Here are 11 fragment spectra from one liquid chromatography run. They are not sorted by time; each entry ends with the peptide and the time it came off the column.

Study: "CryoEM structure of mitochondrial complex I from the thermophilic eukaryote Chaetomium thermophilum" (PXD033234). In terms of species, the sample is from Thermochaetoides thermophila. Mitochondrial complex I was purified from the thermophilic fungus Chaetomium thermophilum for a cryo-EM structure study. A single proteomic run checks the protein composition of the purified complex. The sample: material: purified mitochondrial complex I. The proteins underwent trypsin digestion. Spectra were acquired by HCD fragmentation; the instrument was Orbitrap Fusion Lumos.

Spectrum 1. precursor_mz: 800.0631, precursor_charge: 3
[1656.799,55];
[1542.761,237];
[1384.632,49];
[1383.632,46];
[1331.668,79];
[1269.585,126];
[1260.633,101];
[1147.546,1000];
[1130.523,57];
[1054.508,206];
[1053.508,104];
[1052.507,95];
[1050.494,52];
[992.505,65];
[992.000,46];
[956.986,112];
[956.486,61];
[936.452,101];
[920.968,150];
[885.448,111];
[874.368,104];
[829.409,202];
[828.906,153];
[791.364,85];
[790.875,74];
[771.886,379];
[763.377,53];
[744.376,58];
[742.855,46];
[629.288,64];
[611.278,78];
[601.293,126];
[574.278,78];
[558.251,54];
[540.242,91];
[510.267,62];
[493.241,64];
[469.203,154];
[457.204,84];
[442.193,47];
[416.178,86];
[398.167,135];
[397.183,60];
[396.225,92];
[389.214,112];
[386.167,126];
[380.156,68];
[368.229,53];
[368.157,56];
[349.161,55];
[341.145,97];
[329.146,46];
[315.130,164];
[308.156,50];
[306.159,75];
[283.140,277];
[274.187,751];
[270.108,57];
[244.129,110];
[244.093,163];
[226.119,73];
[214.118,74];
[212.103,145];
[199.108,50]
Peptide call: TAAGDAAALNPNALPNHPTPDDVR (99%)
Identified fragments: 274.187 [y2] | 389.214 [y3] | 601.293 [y5] | 936.452 [y8] | 1050.494 [y9] | 1147.546 [y10] | 574.278 [y10++] | 1260.633 [y11] | 1331.668 [y12] | 1542.761 [y14] | 771.886 [y14++] | 1656.799 [y15] | 828.906 [y15++] | 885.448 [y16++] | 920.968 [y17++] | 956.486 [y18++] | 992.000 [y19++] | 244.129 [b3] | 416.178 [b5] | 558.251 [b7] | 629.288 [b8] | 1130.523 [y10-NH3] | 763.377 [y14-NH3++] | 226.119 [b3-H2O] | 283.140 [b4-H2O] | 398.167 [b5-H2O] | 469.203 [b6-H2O] | 540.242 [b7-H2O] | 611.278 [b8-H2O] | 199.108 [int PT] | 212.103 [int NP] | 214.118 [int AAA] | 244.093 [int AGD] | 315.130 [int AAGD] | 329.146 [int DAAA] | 349.161 [int PNH] | 396.225 [int ALNP] | 397.183 [int NPNA] | 829.409 [y15++ M+1] | 956.986 [y18++ M+1] | 992.505 [y19++ M+1]
RT: 33.9 min

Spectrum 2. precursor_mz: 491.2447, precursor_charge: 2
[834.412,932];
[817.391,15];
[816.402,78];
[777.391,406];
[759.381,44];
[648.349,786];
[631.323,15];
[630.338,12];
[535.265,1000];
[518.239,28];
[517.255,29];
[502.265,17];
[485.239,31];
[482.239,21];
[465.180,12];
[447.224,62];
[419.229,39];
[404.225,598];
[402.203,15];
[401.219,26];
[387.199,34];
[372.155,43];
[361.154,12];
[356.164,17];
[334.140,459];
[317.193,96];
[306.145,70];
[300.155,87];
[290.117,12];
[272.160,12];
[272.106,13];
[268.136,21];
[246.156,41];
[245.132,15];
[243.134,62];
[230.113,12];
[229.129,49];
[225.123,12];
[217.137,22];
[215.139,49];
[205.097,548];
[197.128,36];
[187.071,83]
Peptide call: FGELMSAAR (99%)
Identified fragments: 246.156 [y2] | 317.193 [y3] | 404.225 [y4] | 535.265 [y5] | 268.136 [y5++] | 648.349 [y6] | 777.391 [y7] | 834.412 [y8] | 205.097 [b2] | 334.140 [b3] | 447.224 [b4] | 229.129 [y2-NH3] | 387.199 [y4-NH3] | 517.255 [y5-H2O] | 518.239 [y5-NH3] | 630.338 [y6-H2O] | 631.323 [y6-NH3] | 759.381 [y7-H2O] | 816.402 [y8-H2O] | 817.391 [y8-NH3] | 306.145 [a3] | 419.229 [a4] | 482.239 [prec-H2O++] | 187.071 [int GE] | 215.139 [int EL-CO] | 217.137 [int LM-CO] | 225.123 [int EL-H2O] | 230.113 [int SAA] | 243.134 [int EL] | 245.132 [int LM] | 272.106 [int MSA-H2O] | 290.117 [int MSA] | 300.155 [int GEL] | 361.154 [int MSAA]
RT: 33.4 min

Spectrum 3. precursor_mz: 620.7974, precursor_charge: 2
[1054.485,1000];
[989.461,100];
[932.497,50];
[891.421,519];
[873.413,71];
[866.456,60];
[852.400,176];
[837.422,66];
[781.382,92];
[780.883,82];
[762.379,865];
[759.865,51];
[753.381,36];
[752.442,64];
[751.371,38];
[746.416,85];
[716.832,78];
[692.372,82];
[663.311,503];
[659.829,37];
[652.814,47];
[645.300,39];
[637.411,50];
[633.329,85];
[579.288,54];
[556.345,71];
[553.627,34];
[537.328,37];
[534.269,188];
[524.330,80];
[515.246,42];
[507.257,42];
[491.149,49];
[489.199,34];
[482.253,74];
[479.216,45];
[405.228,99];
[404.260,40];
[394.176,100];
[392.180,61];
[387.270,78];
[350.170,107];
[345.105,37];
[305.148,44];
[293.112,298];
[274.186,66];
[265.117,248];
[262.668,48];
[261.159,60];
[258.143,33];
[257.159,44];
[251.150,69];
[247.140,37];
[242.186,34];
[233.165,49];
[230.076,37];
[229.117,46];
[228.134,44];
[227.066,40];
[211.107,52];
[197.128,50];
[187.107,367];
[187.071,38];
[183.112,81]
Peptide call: SVYEVEEMVR (99%)
Identified fragments: 274.186 [y2] | 405.228 [y3] | 534.269 [y4] | 663.311 [y5] | 762.379 [y6] | 891.421 [y7] | 1054.485 [y8] | 187.107 [b2] | 350.170 [b3] | 479.216 [b4] | 257.159 [y2-NH3] | 645.300 [y5-H2O] | 873.413 [y7-H2O] | 211.107 [int EV-H2O] | 229.117 [int EV] | 265.117 [int YE-CO] | 293.112 [int YE] | 392.180 [int VYE] | 489.199 [int VEEM]
Probably mixed in: LNDDVNEEWINDKTR (3+), giving 228.134 [b2] | 404.260 [y3] | 633.329 [y5] | 746.416 [y6] | 932.497 [y7]
RT: 36.5 min

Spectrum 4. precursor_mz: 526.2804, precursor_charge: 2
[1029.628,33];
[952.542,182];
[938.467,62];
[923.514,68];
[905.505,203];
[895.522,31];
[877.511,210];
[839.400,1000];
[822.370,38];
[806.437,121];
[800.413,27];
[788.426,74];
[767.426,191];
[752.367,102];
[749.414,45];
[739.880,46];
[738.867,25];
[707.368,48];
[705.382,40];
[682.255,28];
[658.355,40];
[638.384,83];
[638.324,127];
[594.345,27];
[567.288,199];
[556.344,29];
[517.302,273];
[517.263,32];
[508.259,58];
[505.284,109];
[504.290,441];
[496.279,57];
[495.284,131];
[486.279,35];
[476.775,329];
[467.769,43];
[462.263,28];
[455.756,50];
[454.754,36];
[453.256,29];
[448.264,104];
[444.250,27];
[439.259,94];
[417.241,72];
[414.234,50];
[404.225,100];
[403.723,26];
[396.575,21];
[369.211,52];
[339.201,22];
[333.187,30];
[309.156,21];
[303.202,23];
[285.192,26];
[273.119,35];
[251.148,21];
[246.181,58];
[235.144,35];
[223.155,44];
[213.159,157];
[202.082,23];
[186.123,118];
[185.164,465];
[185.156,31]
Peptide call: LVSNAYAASR (99%)
Identified fragments: 333.187 [y3] | 404.225 [y4] | 567.288 [y5] | 638.324 [y6] | 752.367 [y7] | 839.400 [y8] | 938.467 [y9] | 213.159 [b2] | 414.234 [b4] | 822.370 [y8-NH3] | 185.164 [a2] | 273.119 [int SNA]
RT: 24.8 min

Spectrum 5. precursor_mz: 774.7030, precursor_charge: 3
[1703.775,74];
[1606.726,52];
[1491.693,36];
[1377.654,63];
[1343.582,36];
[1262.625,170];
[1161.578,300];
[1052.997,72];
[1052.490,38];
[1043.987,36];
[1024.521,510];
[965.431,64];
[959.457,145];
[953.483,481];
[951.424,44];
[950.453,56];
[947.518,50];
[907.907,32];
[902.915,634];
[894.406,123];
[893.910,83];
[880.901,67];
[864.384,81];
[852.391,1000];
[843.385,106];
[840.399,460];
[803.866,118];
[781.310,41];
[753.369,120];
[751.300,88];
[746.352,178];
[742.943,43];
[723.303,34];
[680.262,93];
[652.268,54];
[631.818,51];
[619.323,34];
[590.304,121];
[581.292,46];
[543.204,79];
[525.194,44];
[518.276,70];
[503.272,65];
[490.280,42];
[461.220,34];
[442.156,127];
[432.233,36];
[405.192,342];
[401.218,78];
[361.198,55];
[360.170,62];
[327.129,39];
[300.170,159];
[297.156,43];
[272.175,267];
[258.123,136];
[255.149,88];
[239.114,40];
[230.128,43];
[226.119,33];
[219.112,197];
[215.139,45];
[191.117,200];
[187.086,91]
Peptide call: FAWLTPDNDTHALSYSAAWR (99%)
Identified fragments: 361.198 [y2] | 432.233 [y3] | 503.272 [y4] | 590.304 [y5] | 753.369 [y6] | 840.399 [y7] | 953.483 [y8] | 1024.521 [y9] | 1161.578 [y10] | 581.292 [y10++] | 1262.625 [y11] | 631.818 [y11++] | 1377.654 [y12] | 1491.693 [y13] | 746.352 [y13++] | 1606.726 [y14] | 803.866 [y14++] | 1703.775 [y15] | 852.391 [y15++] | 902.915 [y16++] | 959.457 [y17++] | 1052.490 [y18++] | 219.112 [b2] | 405.192 [b3] | 518.276 [b4] | 619.323 [b5] | 843.385 [y15-H2O++] | 893.910 [y16-H2O++] | 894.406 [y16-NH3++] | 950.453 [y17-H2O++] | 1043.987 [y18-NH3++] | 191.117 [a2] | 490.280 [a4] | 215.139 [int LT] | 230.128 [int AW-CO] | 239.114 [int TH] | 258.123 [int AW] | 272.175 [int WL-CO] | 300.170 [int WL] | 327.129 [int PDN] | 401.218 [int WLT] | 442.156 [int PDND] | 543.204 [int PDNDT] | 680.262 [int PDNDTH] | 1052.997 [y18++ M+1]
RT: 44.8 min

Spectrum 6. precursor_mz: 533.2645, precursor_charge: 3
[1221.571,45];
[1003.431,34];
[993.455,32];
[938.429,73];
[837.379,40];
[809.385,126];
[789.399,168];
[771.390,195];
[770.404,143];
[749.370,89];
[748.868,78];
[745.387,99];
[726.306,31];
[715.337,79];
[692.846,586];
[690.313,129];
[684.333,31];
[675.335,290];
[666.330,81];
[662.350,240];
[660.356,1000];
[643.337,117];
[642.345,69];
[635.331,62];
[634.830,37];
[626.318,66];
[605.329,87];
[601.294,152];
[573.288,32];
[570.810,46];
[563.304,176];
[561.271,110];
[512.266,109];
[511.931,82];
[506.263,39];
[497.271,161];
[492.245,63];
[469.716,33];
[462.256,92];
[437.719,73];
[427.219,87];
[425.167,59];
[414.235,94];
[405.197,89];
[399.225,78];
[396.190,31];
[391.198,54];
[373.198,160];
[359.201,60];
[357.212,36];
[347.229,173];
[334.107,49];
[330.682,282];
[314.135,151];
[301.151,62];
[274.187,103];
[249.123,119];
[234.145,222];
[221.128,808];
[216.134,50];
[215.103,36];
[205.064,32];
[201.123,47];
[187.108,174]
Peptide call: TFKDLGM[Oxidation]EPTDISK (99%)
Identified fragments: 234.145 [y2] | 347.229 [y3] | 462.256 [y4] | 563.304 [y5] | 660.356 [y6] | 330.682 [y6++] | 789.399 [y7] | 993.455 [y9] | 1221.571 [y11] | 675.335 [y12++] | 748.868 [y13++] | 249.123 [b2] | 492.245 [b4] | 605.329 [b5] | 662.350 [b6] | 809.385 [b7] | 405.197 [b7++] | 938.429 [b8] | 469.716 [b8++] | 216.134 [y2-H2O] | 642.345 [y6-H2O] | 771.390 [y7-H2O] | 643.337 [y12-CH4SO++] | 666.330 [y12-H2O++] | 745.387 [b7-CH4SO] | 396.190 [b7-H2O++] | 221.128 [a2] | 511.931 [prec-CH4SO+++] | 201.123 [int IS] | 205.064 [int GM[Oxidation]] | 314.135 [int PTD] | 334.107 [int GM[Oxidation]E] | 357.212 [int KDL] | 391.198 [int FKD] | 414.235 [int KDLG] | 427.219 [int PTDI] | 512.266 [prec-CH4SO+++ M+1] | 749.370 [y13++ M+1]
RT: 30.2 min

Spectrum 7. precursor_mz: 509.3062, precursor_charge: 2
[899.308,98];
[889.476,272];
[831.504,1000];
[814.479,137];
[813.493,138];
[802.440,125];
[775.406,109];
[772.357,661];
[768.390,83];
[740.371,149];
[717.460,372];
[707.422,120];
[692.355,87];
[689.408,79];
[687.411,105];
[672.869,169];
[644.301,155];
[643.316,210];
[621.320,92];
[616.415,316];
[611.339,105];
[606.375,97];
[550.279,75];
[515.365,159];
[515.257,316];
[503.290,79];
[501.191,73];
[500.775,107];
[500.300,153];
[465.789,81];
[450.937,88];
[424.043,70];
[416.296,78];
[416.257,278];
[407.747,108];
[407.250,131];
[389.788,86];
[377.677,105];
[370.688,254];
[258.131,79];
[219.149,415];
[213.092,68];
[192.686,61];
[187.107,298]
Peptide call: SVNTTVLRK (99%)
Identified fragments: 416.296 [y3] | 515.365 [y4] | 616.415 [y5] | 717.460 [y6] | 831.504 [y7] | 416.257 [y7++] | 465.789 [y8++] | 187.107 [b2] | 813.493 [y7-H2O] | 814.479 [y7-NH3] | 407.250 [y7-H2O++] | 500.300 [prec-H2O++]
RT: 23.4 min

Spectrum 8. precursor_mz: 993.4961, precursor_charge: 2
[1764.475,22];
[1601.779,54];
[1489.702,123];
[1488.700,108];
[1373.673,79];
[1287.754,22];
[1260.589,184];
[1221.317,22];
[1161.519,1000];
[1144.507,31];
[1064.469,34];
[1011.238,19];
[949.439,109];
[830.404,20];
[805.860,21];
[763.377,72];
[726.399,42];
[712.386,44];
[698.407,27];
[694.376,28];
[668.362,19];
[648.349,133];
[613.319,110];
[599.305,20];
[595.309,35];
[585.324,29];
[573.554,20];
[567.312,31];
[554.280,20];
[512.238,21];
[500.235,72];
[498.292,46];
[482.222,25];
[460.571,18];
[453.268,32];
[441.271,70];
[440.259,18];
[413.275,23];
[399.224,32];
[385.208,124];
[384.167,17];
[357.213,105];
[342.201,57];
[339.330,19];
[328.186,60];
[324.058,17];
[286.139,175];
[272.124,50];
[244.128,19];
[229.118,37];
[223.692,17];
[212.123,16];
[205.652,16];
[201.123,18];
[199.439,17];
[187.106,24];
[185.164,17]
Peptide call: IGDVIDLVPDADDQMLTR (99%)
Identified fragments: 648.349 [y5] | 763.377 [y6] | 949.439 [y8] | 1064.469 [y9] | 1161.519 [y10] | 1260.589 [y11] | 1373.673 [y12] | 1488.700 [y13] | 1601.779 [y14] | 286.139 [b3] | 385.208 [b4] | 498.292 [b5] | 613.319 [b6] | 726.399 [b7] | 595.309 [b6-H2O] | 357.213 [a4] | 585.324 [a6] | 698.407 [a7] | 201.123 [int ID-CO] | 229.118 [int ID] | 272.124 [int GDV] | 328.186 [int DVI] | 342.201 [int IDL] | 441.271 [int VIDL] | 1489.702 [y13 M+1]
RT: 48.1 min

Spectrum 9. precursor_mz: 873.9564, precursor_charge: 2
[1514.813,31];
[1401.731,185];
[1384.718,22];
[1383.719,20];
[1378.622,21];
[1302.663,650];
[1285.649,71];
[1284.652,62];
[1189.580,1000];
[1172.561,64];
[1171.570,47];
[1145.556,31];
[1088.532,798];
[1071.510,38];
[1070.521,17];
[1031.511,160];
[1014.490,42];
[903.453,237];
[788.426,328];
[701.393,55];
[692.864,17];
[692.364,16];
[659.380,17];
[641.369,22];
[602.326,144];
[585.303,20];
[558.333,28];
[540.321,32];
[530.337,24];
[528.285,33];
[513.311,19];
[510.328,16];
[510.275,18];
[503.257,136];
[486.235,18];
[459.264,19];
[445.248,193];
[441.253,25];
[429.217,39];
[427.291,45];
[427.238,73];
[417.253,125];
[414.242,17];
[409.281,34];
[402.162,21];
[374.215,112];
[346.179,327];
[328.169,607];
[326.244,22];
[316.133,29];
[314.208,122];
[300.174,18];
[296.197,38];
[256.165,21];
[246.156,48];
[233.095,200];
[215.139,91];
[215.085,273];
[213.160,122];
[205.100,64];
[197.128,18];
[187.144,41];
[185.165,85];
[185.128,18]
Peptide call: MTIVLTGQDSVVEQAR (99%)
Identified fragments: 246.156 [y2] | 374.215 [y3] | 503.257 [y4] | 602.326 [y5] | 701.393 [y6] | 788.426 [y7] | 903.453 [y8] | 1031.511 [y9] | 1088.532 [y10] | 1189.580 [y11] | 1302.663 [y12] | 1401.731 [y13] | 1514.813 [y14] | 233.095 [b2] | 346.179 [b3] | 445.248 [b4] | 558.333 [b5] | 659.380 [b6] | 486.235 [y4-NH3] | 585.303 [y5-NH3] | 1014.490 [y9-NH3] | 1070.521 [y10-H2O] | 1071.510 [y10-NH3] | 1171.570 [y11-H2O] | 1172.561 [y11-NH3] | 1284.652 [y12-H2O] | 1285.649 [y12-NH3] | 1383.719 [y13-H2O] | 1384.718 [y13-NH3] | 692.364 [y13-H2O++] | 215.085 [b2-H2O] | 328.169 [b3-H2O] | 427.238 [b4-H2O] | 540.321 [b5-H2O] | 641.369 [b6-H2O] | 205.100 [a2] | 417.253 [a4] | 530.337 [a5] | 185.165 [int IV-CO] | 187.144 [int TI-CO] | 197.128 [int TI-H2O] | 213.160 [int IV] | 215.139 [int TI] | 296.197 [int TIV-H2O] | 314.208 [int TIV] | 326.244 [int IVL] | 402.162 [int TGQD] | 427.291 [int TIVL] | 692.864 [y13-H2O++ M+1]
RT: 39.3 min

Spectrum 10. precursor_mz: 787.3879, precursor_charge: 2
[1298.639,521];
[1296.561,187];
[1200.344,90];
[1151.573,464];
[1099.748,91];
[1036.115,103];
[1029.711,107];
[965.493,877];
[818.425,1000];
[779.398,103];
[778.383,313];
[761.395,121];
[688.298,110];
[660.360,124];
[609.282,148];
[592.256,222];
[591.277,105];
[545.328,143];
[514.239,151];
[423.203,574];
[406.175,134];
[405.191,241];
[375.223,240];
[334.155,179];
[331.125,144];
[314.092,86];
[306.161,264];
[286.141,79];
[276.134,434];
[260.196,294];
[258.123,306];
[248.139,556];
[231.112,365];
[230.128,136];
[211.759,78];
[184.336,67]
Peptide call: QFFWFGTDAVDLK (99%)
Identified fragments: 260.196 [y2] | 375.223 [y3] | 545.328 [y5] | 660.360 [y6] | 818.425 [y8] | 965.493 [y9] | 1151.573 [y10] | 1298.639 [y11] | 276.134 [b2] | 423.203 [b3] | 609.282 [b4] | 258.123 [b2-H2O] | 405.191 [b3-H2O] | 406.175 [b3-NH3] | 591.277 [b4-H2O] | 592.256 [b4-NH3] | 1296.561 [b11-H2O] | 248.139 [a2] | 778.383 [prec-H2O++] | 286.141 [int DAV] | 306.161 [int FW-CO] | 334.155 [int FW]
RT: 51.6 min

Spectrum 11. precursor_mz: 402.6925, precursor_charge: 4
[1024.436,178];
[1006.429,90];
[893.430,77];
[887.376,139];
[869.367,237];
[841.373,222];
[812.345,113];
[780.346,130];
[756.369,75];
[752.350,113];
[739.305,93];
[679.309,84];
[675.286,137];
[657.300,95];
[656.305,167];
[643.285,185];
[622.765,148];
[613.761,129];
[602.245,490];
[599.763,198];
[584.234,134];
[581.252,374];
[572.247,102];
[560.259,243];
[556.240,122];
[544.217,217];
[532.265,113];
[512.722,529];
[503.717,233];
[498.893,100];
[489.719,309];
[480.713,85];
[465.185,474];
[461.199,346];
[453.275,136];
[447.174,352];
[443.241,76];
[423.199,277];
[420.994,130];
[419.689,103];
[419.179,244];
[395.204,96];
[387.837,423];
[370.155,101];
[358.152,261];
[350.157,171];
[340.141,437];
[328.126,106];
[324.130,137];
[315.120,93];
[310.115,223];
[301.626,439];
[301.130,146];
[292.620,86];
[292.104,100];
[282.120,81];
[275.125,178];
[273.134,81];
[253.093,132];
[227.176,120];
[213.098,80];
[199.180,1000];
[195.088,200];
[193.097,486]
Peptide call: LIGYHGEVHHDGHH (99%)
Identified fragments: 350.157 [y3] | 465.185 [y4] | 602.245 [y5] | 301.626 [y5++] | 739.305 [y6] | 370.155 [y6++] | 419.689 [y7++] | 1024.436 [y9] | 512.722 [y9++] | 581.252 [y10++] | 387.837 [y10+++] | 461.199 [y12+++] | 498.893 [y13+++] | 227.176 [b2] | 275.125 [y2-H2O] | 447.174 [y4-H2O] | 584.234 [y5-H2O] | 292.620 [y5-H2O++] | 1006.429 [y9-H2O] | 503.717 [y9-H2O++] | 572.247 [y10-H2O++] | 199.180 [a2] | 195.088 [int HG] | 253.093 [int HD] | 273.134 [int YH-CO] | 301.130 [int YH] | 310.115 [int HDG] | 324.130 [int HGE] | 358.152 [int GYH] | 423.199 [int HGEV]
RT: 21.3 min